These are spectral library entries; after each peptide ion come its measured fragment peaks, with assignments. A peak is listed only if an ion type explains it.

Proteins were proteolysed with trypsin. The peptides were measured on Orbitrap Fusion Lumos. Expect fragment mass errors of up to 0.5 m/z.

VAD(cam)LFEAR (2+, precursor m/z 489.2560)
171.1 88 b2
175.1 48 y1
229.1 20 y2-17
246.2 96 y2
343.2 193 b3
357.3 53 y3-18
375.2 102 y3
404.2 21 y6(2+)
439.9 22 y7(2+)
505.3 24 y4-17
522.4 481 y4
635.4 465 y5
803.3 42 b7
807.5 999 y6
878.5 583 y7
P(correct): 0.90